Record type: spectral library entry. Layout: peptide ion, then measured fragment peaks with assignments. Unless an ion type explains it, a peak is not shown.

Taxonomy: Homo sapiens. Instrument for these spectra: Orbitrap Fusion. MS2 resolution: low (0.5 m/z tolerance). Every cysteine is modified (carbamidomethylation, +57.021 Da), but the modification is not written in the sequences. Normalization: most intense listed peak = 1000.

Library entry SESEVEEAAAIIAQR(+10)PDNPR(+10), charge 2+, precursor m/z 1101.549
185.1   317 y1
199.1   61 b2-18
217.1   118 b2
282.1   265 y2
304.1   55 b3
379.1   86 y3-17
396.2   1000 y3
397.1   98 y3 M+1
415.2   61 b4-18
433.1   86 b4
511.2   75 y4
608.3   184 y5
609.3   64 y5 M+1
643.3   72 b6-18
771.6   217 y14^2+
861.4   62 b8
884.5   90 y7-18
885.6   213 y16^2+
914.4   87 b9-18
932.4   68 b9
955.5   223 y8-18
956.5   84 y8-18 M+1
973.4   66 y8
985.5   54 b10-18
993.7   436 y18^2+
1003.3   115 b10
1068.5   158 y9-18
1069.7   79 y9-18 M+1
1086.7   120 y9
1092.8   496 precursor-18^2+
1181.6   72 y10-18
1252.6   192 y11-18
1253.6   136 y11-18 M+1
1323.6   123 y12-18
1394.7   73 y13-18
1412.8   67 y13
1523.8   61 y14-18
1524.7   53 y14-18 M+1
1541.8   58 y14
1594.8   91 b15
1806.7   541 b17
1807.8   586 b17 M+1
ID confidence: confident

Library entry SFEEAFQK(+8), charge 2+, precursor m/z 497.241
120.1   584 immonium F
137.1   317 y1-18
155.1   200 y1
207.1   1000 a2
217.1   245 b2-18
235.2   177 b2
265.2   88 y2-18
266.1   134 y2-17
283.2   143 y2
413.2   53 y3-17
430.3   111 y3
484.3   46 y4-17
501.3   103 y4
612.3   71 y5-18
630.4   93 y5
741.4   71 y6-18
759.4   217 y6
760.4   67 y6 M+1
ID confidence: confident

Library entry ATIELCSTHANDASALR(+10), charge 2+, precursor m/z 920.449
155.1   120 b2-18
173.1   184 b2
185.1   311 y1
268.2   533 b3-18
280.2   81 y2-18
286.1   121 b3
369.2   135 y3
387.2   134 a4
397.2   214 b4-18
415.2   473 b4
416.2   130 b4 M+1
456.3   161 y4
510.3   128 b5-18 or y5-17
527.3   657 y5
528.3   241 b5
642.4   129 y6
656.8   400 y12^2+
670.2   111 b6-18
688.3   89 b6
713.5   490 y13^2+
756.4   418 y7
757.4   125 y7 M+1
827.4   612 y8
828.4   236 y8 M+1
911.6   418 precursor-18^2+
964.5   735 y9
965.4   258 y9 M+1
1013.4   108 b9
1065.5   405 y10
1134.5   109 y11-18
1152.5   916 y11
1153.5   380 y11 M+1
1295.5   109 b12-18 or y12-17
1312.5   1000 y12
1425.6   514 y13
1426.6   294 y13 M+1
1554.6   283 y14
1555.6   188 y14 M+1
ID confidence: confident

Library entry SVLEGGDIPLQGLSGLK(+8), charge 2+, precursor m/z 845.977
155.1   98 y1
159.0   316 a2
169.1   57 b2-18
187.1   387 b2
268.1   52 y2
282.1   62 b3-18
300.2   213 b3
325.2   55 y3
411.2   57 b4-18
412.2   189 y4
413.1   64 y4 M+1
582.4   235 y6
583.4   75 y6 M+1
658.3   69 b7
693.3   81 y7-17
710.4   113 y7
711.3   55 y7 M+1
823.4   48 y8
903.6   48 y9-17
920.5   1000 y9
921.5   534 y9 M+1
1033.6   119 y10
1034.6   99 y10 M+1
1205.6   76 y12
1206.6   64 y12 M+1
1262.7   317 y13
1263.6   269 y13 M+1
1373.7   48 y14-18
1391.7   152 y14
1392.7   90 y14 M+1
ID confidence: confident